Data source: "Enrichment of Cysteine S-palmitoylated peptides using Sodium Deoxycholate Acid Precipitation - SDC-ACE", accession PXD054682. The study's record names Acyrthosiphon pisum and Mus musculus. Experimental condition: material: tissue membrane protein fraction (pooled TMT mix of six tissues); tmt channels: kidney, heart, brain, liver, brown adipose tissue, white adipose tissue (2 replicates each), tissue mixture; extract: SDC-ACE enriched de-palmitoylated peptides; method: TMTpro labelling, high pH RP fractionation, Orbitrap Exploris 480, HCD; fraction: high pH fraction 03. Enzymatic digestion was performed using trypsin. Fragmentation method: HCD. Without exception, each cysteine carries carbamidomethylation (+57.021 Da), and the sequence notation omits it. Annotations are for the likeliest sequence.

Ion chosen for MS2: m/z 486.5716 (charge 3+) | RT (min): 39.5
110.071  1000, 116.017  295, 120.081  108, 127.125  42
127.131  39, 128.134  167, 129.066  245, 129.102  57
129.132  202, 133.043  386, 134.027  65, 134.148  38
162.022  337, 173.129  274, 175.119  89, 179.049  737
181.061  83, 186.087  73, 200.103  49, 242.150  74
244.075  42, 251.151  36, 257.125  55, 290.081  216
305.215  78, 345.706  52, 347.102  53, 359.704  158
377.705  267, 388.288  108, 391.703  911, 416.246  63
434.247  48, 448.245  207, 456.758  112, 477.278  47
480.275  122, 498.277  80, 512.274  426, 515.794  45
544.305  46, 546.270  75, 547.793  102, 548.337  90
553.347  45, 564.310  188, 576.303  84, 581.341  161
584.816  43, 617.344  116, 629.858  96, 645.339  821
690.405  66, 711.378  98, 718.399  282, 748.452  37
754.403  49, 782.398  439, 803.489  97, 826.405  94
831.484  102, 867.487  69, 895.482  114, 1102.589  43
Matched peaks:
m/z 179.049: y1 +C
m/z 546.270: b4
m/z 645.339: b5 +V
m/z 782.398: b6 +H
m/z 391.703: b6^2
m/z 895.482: b7 +I
m/z 448.245: b7^2
m/z 512.274: b8^2 +Q
m/z 547.793: b9^2 +A
m/z 576.303: b10^2 +G
m/z 290.081: y2-NH3
m/z 347.102: y3-NH3
m/z 581.341: b5-CH4SO
m/z 718.399: b6-CH4SO
m/z 831.484: b7-CH4SO
m/z 617.344: a5
m/z 754.403: a6
m/z 867.487: a7
m/z 129.066: internal AG
m/z 186.087: internal GQ
m/z 200.103: internal QA
m/z 242.150: internal IQ
m/z 251.151: internal HI
m/z 257.125: internal QAG
m/z 110.071: imm(H)
m/z 133.043: imm(C(cam))
Putative IDs:
1. M[Oxidation]REIVHIQAGQC (50%)
2. M[Oxidation]REIVHLQAGQC (50%)
The sequence fits with Ile and with Leu.
Observed mass: 1456.693 Da